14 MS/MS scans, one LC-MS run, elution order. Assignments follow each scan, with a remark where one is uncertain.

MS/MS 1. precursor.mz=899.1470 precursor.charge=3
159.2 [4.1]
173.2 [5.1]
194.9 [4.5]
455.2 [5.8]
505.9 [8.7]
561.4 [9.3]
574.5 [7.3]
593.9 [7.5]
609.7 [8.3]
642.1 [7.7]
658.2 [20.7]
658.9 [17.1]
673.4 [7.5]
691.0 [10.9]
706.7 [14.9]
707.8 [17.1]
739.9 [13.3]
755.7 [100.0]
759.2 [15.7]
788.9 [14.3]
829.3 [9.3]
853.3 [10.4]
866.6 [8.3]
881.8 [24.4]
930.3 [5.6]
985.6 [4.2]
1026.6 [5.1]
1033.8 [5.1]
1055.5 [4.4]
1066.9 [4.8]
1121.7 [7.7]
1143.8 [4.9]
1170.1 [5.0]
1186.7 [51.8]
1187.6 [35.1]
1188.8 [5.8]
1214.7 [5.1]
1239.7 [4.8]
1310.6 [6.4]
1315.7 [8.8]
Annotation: 1121.7 = y10 | 561.4 = y10^2 | 609.7 = y11^2 +P | 1315.7 = y12 +P | 658.2 = y12^2 | 706.7 = y13^2 +P | 755.7 = y14^2 +P | 1055.5 = y19^2 | 1186.7 = b11 | 593.9 = b11^2 | 691.0 = b13^2 +PP | 173.2 = a2 | 1187.6 = b11 iso1
First choice: AEEQGAPRPLHPPPPPPVQPPPHPR (strong, 90%)
Chemical formula: C123H187N37O32
Mass error: +1.8 ppm

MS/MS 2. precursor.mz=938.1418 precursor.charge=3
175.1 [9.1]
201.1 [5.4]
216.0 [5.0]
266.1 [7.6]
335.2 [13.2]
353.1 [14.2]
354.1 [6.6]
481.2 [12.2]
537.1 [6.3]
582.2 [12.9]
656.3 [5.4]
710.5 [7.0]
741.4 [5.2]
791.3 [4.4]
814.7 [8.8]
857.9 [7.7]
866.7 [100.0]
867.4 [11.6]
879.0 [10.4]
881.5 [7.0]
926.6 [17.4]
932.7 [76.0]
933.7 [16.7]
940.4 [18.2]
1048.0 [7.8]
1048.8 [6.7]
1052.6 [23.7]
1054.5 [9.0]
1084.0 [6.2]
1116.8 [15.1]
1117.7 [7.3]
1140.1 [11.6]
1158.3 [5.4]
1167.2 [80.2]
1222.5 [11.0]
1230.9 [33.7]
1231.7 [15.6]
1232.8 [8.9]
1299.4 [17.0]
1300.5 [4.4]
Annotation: 175.1 = y1 +R | 537.1 = y9^2 | 1230.9 = y21^2 | 1299.4 = y22^2 +H | 866.7 = y22^3 | 216.0 = b2 +SQ | 353.1 = b3 +H | 481.2 = b4 +Q | 582.2 = b5 +T | 710.5 = b6 +K | 656.3 = b11^2 | 335.2 = b3-H2O | 940.4 = a8 | 1054.5 = y9-H2O or b19-H2O^2
First choice: SQHQTKEEQSQITSQVTGQIGWRR (strong, 90%)
Chemical formula: C117H190N40O41
Mass error: +0.8 ppm

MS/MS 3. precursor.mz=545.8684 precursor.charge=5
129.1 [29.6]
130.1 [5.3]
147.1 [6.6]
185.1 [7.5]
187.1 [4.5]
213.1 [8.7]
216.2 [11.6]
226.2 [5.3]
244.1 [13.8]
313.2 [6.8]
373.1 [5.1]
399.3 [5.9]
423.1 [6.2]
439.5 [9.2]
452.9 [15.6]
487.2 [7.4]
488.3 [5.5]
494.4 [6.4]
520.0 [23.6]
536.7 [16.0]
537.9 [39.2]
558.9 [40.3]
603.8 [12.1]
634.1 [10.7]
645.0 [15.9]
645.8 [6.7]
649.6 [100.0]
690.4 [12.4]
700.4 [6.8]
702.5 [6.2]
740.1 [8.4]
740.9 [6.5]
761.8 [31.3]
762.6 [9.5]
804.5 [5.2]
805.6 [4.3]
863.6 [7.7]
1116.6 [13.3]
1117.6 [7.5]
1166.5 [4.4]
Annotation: 147.1 = y1 +K | 487.2 = y4 +PQD | 452.9 = y8^2 | 1116.6 = y10 +PD | 558.9 = y10^2 | 700.4 = y13^2 +ALV | 536.7 = y15^3 +HA | 761.8 = y21^3 | 129.1 = y1-H2O | 373.1 = y3-NH3 | 690.4 = b13-H2O^2 | 244.1 = y2-H2O or y4^2 | 1117.6 = y10 iso1
First choice: MPSKPGEDFEHAALVPDTSKTPQDK (strong, 90%)
Chemical formula: C118H185N31O41S
Mass error: -0.3 ppm

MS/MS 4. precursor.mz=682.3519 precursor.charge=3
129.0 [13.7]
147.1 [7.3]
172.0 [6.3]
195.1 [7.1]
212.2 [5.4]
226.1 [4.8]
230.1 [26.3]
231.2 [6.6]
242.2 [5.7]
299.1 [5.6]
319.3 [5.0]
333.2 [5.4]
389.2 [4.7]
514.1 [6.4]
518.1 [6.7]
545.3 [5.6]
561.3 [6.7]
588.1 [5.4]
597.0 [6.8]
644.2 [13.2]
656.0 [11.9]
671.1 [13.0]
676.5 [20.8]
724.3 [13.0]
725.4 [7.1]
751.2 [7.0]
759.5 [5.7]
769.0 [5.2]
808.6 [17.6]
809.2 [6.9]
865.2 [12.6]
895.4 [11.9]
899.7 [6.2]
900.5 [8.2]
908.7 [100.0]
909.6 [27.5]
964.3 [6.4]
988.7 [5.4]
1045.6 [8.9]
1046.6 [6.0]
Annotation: 147.1 = y1 +K | 389.2 = y3 +LE | 195.1 = y3^2 | 751.2 = y12^2 | 808.6 = y13^2 +D | 865.2 = y14^2 +L | 908.7 = y15^2 +S | 230.1 = b2 +TQ | 545.3 = b5 +SLD | 129.0 = y1-H2O | 899.7 = y15-H2O^2 | 212.2 = b2-H2O | 299.1 = b3-H2O | 676.5 = p-H2O^3
First choice: TQSLDEEQKQQVLELEK (strong, 90%)
Chemical formula: C86H145N23O34
Mass error: +0.7 ppm

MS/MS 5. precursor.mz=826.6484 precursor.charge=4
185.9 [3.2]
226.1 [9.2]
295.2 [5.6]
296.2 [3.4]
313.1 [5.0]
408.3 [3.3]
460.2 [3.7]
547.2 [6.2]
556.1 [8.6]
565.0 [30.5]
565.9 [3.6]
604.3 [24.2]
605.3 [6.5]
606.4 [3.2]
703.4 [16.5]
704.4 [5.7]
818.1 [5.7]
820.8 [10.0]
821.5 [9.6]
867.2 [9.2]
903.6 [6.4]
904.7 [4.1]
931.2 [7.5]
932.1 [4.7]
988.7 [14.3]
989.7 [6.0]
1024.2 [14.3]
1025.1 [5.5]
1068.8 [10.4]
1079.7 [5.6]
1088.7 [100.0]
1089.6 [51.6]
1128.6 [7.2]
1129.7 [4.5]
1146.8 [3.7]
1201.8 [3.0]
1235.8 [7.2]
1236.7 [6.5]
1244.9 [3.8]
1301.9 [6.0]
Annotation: 460.2 = y4 | 547.2 = y5 +S | 604.3 = y6 +G | 703.4 = y7 +V | 903.6 = y9 +SL | 1128.6 = y11 +PQ | 565.0 = y11^2 | 867.2 = b15^2 | 931.2 = b16^2 +Q | 988.7 = b17^2 +D | 1024.2 = b18^2 +A | 1088.7 = b19^2 +E | 1244.9 = b22^2 +PQS | 556.1 = y11-H2O^2 | 605.3 = y6 iso1 | 704.4 = y7 iso1 | 904.7 = y9 iso1 | 1129.7 = y11 iso1
First choice: ERSYLEEAPERSEGVQDAEPQSLVGSPSTR (strong, 90%)
Chemical formula: C137H219N41O54
Mass error: -0.2 ppm

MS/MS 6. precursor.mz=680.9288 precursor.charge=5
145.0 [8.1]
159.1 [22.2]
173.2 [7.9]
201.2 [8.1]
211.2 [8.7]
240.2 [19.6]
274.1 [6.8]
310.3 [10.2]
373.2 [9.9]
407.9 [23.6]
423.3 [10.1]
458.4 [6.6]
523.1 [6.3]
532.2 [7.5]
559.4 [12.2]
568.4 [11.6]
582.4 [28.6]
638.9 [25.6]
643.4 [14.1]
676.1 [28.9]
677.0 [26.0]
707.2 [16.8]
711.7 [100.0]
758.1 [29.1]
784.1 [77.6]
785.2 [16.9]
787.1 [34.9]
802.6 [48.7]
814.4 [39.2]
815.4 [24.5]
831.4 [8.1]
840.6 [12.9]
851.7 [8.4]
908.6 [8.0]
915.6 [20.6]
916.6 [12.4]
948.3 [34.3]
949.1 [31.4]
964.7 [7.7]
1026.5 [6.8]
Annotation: 814.4 = y8 | 407.9 = y8^2 | 915.6 = y9 +T | 458.4 = y9^2 | 523.1 = y10^2 +E | 784.1 = y15^2 | 840.6 = y16^2 +L | 787.1 = y23^3 | 948.3 = y27^3 | 145.0 = b2 +GS | 373.2 = b4 +LD | 559.4 = b5 +W | 240.2 = b3-H2O | 159.1 = Imm-W | 815.4 = y8 iso1 | 916.6 = y9 iso1
First choice: GSLDWPEEERGSGLAHLPSSNHETPEATLAGR (strong, 90%)
Chemical formula: C144H222N44O52
Mass error: -0.1 ppm

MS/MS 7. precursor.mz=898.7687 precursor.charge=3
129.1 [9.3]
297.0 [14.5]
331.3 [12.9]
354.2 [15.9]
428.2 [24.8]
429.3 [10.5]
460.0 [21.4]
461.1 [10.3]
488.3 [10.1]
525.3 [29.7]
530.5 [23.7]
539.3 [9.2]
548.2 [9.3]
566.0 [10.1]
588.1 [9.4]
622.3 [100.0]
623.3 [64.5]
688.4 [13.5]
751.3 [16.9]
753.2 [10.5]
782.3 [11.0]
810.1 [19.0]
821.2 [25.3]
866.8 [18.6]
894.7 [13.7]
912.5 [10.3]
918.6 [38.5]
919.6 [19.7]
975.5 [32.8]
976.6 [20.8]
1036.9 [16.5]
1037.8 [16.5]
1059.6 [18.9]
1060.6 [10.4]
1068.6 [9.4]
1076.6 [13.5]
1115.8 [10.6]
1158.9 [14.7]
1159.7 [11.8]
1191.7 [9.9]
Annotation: 331.3 = y3 +PSK | 428.2 = y4 +P | 525.3 = y5 +P | 622.3 = y6 +P | 918.6 = y9 +PAQ | 460.0 = y9^2 | 975.5 = y10 +G | 488.3 = y10^2 | 1076.6 = y11 +T | 1191.7 = y12 +D | 1059.6 = b9 | 530.5 = b9^2 | 1036.9 = b19^2 | 129.1 = y1-H2O | 810.1 = b14^2 or y16-NH3^2 | 976.6 = y10 iso1 | 1060.6 = b9 iso1
First choice: FPVREDLSDVTDEDTGPAQPPPPSK (very strong, 99%)
Chemical formula: C117H180N30O43
Mass error: +0.8 ppm

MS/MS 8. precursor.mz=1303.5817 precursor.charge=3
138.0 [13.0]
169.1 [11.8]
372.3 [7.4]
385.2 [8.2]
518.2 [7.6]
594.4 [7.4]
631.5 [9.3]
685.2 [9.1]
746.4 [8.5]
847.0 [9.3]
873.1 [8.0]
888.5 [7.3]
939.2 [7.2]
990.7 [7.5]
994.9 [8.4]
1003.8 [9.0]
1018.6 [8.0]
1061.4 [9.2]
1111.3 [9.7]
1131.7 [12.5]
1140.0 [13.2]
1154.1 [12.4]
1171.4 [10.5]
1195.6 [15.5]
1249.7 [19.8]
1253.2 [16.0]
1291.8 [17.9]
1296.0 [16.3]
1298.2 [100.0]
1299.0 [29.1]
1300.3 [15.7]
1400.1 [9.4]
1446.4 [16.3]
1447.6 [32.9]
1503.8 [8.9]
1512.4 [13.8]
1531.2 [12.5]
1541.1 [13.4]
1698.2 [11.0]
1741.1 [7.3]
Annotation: 385.2 = y3 +THK | 1061.4 = y9 | 746.4 = y13^2 | 1446.4 = y26^2 | 1531.2 = y28^2 +GI | 1131.7 = y31^3 +PAY | 685.2 = b7 | 1018.6 = b10 +YGI | 873.1 = b17^2
First choice: QATESPAYGIPLKDGSEQTDEEAEGPFSDDEMVTHK (weak, 60%); alternatively something else (weak, 40%)

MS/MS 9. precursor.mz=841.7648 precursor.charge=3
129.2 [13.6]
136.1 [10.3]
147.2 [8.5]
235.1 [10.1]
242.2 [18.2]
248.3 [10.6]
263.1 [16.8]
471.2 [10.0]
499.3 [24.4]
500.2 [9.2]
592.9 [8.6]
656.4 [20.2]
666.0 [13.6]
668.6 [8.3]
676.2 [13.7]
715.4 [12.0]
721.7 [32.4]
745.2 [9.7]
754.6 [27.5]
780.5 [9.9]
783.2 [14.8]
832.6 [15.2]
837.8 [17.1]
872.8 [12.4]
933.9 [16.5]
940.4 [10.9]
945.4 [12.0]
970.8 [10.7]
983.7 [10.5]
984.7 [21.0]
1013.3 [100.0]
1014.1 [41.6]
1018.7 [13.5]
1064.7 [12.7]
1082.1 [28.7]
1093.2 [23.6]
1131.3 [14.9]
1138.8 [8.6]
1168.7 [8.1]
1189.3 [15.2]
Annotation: 147.2 = y1 +K | 248.3 = y2 +T | 1013.3 = y17^2 | 721.7 = y18^3 +H | 1131.3 = y19^2 +V | 754.6 = y19^3 | 263.1 = b2 +YV | 499.3 = b4 +VH | 783.2 = b14^2 | 1138.8 = b19^2 | 1189.3 = b20^2 +T | 129.2 = y1-H2O | 235.1 = a2 | 136.1 = Imm-Y | 500.2 = b4 iso1
First choice: YVVHPQISALNADRWYQSFTK (strong, 90%)
Chemical formula: C117H171N31O32
Mass error: +0.8 ppm

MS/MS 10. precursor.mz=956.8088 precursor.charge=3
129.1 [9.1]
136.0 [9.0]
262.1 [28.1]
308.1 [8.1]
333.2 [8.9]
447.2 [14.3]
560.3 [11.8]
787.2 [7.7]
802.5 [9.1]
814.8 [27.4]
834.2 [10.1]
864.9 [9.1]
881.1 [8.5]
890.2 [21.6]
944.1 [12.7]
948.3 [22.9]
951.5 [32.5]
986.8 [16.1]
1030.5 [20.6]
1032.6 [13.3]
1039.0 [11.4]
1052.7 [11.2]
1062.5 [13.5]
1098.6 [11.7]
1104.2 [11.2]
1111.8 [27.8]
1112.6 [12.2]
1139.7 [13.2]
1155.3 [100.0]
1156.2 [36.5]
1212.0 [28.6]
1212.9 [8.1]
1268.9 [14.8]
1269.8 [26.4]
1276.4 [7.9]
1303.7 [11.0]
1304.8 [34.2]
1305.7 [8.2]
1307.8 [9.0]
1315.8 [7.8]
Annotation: 986.8 = y18^2 | 1030.5 = y19^2 +S | 1155.3 = y21^2 +SY | 1212.0 = y22^2 +I | 1268.9 = y23^2 +N | 262.1 = b2 +FN | 333.2 = b3 +A | 447.2 = b4 +N | 560.3 = b5 +I | 1303.7 = b12 | 129.1 = y1-H2O | 1111.8 = y20^2 or b21^2 | 136.0 = Imm-Y
First choice: FNANISYSGVLHAVTQDGLFSENKEK (strong, 90%)
Chemical formula: C127H194N34O42
Mass error: -1.5 ppm

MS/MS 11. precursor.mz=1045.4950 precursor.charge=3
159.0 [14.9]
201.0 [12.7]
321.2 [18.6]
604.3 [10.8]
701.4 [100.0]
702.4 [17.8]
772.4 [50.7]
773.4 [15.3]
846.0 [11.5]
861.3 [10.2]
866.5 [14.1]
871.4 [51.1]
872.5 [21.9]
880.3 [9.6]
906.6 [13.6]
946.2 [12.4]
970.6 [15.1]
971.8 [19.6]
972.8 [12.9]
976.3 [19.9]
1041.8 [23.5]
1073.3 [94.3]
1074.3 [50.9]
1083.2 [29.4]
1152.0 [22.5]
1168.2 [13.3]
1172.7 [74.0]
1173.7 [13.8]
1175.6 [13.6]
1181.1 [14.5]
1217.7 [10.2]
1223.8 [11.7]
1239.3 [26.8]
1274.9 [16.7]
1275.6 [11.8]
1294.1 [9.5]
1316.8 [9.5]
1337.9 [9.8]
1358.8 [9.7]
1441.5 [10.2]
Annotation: 604.3 = y6 | 701.4 = y7 +P | 772.4 = y8 +A | 871.4 = y9 +V | 970.6 = y10 +V | 1041.8 = y11 +A | 976.3 = y19^2 | 1073.3 = y21^2 +PP | 1337.9 = y26^2 | 1083.2 = b20^2 | 1217.7 = b23^2 +VVA | 702.4 = y7 iso1 | 773.4 = y8 iso1 | 872.5 = y9 iso1
First choice: ASWDQASMLPPHAVEDDGWAVVAPSPSSAR (strong, 90%)
Chemical formula: C137H204N38O45S
Mass error: +2.2 ppm

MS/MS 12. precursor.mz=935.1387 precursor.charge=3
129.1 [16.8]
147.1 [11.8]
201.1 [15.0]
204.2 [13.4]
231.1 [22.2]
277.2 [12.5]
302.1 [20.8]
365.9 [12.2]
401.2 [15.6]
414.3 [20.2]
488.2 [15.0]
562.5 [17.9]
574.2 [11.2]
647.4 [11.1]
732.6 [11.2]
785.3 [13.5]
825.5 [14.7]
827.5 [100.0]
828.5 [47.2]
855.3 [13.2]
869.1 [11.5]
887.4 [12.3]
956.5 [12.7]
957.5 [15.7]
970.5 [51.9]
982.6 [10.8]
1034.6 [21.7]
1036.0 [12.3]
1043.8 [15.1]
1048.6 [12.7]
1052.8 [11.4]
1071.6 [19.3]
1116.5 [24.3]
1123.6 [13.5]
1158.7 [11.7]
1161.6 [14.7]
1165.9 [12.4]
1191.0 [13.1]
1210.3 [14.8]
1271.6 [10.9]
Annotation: 147.1 = y1 +K | 204.2 = y2 +G | 365.9 = y8^2 | 827.5 = y9 +P | 414.3 = y9^2 | 956.5 = y10 +E | 1158.7 = y23^2 | 231.1 = b2 +TE | 302.1 = b3 +A | 401.2 = b4 +V | 201.1 = b4^2 | 488.2 = b5 +S | 785.3 = b8 +PTV | 1271.6 = b13 | 129.1 = y1-H2O | 957.5 = y19-H2O^2 | 982.6 = b10-H2O | 828.5 = y9 iso1
First choice: TEAVSPTVSQLSAVFENSEPPGALTSGK (strong, 90%)
Chemical formula: C121H195N31O45
Mass error: +0.7 ppm

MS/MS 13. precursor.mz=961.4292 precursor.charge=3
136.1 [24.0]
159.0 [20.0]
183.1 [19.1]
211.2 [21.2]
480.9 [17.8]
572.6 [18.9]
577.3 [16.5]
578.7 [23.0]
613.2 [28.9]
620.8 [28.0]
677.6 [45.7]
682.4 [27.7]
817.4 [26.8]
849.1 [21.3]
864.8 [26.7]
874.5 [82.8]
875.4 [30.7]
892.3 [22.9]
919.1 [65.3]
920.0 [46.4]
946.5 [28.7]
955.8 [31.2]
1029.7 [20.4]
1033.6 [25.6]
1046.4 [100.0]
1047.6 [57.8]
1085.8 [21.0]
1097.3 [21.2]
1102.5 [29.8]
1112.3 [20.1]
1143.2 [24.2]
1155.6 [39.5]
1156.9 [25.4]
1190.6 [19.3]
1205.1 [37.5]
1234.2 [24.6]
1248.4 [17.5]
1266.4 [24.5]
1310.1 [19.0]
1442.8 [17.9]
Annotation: 817.4 = y7 | 874.5 = y8 +G | 1155.6 = y11 +PLA | 1442.8 = y14 +GDD | 919.1 = y18^2 | 1046.4 = b9 | 572.6 = b10^2 +P | 620.8 = b11^2 +P | 677.6 = b12^2 +L | 864.8 = b16^2 | 1033.6 = b20^2 | 955.8 = p-H2O^3 | 159.0 = Imm-W | 875.4 = y8 iso1 | 1047.6 = b9 iso1
First choice: WRGGDDDEDPPLSGDDPLAGGFGFSFR (strong, 90%)
Chemical formula: C127H176N34O44
Mass error: +2.7 ppm

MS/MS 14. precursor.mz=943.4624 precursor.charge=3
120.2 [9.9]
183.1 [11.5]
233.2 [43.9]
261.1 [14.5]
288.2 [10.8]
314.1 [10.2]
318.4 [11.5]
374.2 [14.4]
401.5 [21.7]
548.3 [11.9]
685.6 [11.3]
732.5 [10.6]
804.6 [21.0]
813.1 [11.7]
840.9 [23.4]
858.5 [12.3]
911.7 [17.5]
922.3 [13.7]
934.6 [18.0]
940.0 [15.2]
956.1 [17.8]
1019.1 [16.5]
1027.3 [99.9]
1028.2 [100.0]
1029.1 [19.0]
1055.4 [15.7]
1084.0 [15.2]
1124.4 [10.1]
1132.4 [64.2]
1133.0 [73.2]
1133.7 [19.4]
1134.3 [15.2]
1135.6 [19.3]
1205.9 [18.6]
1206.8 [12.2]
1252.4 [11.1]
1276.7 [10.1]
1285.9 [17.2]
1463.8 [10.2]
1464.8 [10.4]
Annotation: 1135.6 = y8 | 1027.3 = y16^2 | 1132.4 = y18^2 +PI | 1205.9 = y19^2 +F | 261.1 = b2 +FI | 318.4 = b3 +G | 1252.4 = b11 | 1463.8 = b13 +NP | 548.3 = b5-H2O | 233.2 = a2 | 120.2 = Imm-F | 1464.8 = b13 iso1
First choice: FIGTFPIPDTYNPDDDKIYFFFR (strong, 90%)
Chemical formula: C138H186N28O37
Mass error: +4.2 ppm

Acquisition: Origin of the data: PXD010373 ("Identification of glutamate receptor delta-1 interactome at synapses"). The sample was obtained from Mus musculus. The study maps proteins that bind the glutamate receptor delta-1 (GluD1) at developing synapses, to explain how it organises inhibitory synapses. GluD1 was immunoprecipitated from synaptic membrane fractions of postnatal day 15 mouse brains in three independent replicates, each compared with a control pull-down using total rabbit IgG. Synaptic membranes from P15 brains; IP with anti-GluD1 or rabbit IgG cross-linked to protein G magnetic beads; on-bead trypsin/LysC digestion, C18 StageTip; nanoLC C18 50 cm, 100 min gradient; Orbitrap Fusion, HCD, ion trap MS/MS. Recorded for this sample: strain: Swiss; material: brain synaptic membrane fraction; time: postnatal day 15; extract: immunoprecipitation, on-bead tryptic digest. The digestion used trypsin. The measurements used Orbitrap Fusion Lumos as the mass spectrometer and HCD for fragmentation. The fragment scans are low resolution (about ±0.5 m/z).